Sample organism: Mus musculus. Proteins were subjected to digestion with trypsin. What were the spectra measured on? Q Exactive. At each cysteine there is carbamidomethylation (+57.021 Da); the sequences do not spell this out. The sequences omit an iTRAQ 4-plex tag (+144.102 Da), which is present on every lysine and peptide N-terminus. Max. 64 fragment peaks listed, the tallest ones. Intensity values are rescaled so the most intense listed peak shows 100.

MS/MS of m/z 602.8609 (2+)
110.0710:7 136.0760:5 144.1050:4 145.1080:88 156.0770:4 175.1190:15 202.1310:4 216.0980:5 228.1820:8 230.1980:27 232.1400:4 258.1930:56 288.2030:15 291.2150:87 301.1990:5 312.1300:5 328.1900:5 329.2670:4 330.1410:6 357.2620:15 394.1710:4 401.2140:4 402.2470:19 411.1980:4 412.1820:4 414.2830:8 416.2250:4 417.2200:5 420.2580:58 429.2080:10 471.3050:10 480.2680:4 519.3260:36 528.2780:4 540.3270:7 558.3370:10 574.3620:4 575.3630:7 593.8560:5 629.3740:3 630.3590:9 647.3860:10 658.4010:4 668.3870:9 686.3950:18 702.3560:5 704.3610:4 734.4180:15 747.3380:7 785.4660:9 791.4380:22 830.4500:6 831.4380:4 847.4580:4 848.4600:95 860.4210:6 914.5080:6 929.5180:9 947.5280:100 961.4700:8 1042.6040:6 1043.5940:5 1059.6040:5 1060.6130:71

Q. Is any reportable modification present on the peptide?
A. None.

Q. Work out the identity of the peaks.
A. 291.22 [y1 +K] | 420.26 [y2 +E] | 519.33 [y3 +V] | 647.39 [y4 +Q] | 734.42 [y5 +S] | 791.44 [y6 +G] | 848.46 [y7 +G] | 947.53 [y8 +V] | 258.19 [b1 +I] | 357.26 [b2 +V] | 414.28 [b3 +G] | 471.31 [b4 +G] | 558.34 [b5 +S] | 686.40 [b6 +Q] | 785.47 [b7 +V] | 914.51 [b8 +E] | 402.25 [y2-H2O] | 629.37 [y4-H2O] | 630.36 [y4-NH3] | 830.45 [y7-H2O] | 831.44 [y7-NH3] | 416.23 [y7-NH3²⁺] | 929.52 [y8-H2O] | 540.33 [b5-H2O] | 668.39 [b6-H2O] | 230.20 [a1] | 329.27 [a2] | 658.40 [a6] | 593.86 [prec-H2O²⁺] | 216.10 [internal-SQ] | 330.14 [internal-GGSQ] | 145.11 [cleaved tag]

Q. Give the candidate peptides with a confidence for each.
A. IVGGSQVEK, probability 0.99

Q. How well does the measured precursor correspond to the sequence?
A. A theoretical m/z of 602.8606 puts the error at +0.5 ppm.

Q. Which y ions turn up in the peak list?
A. y1, y2, y3, y4, y5, y6, y7 and y8.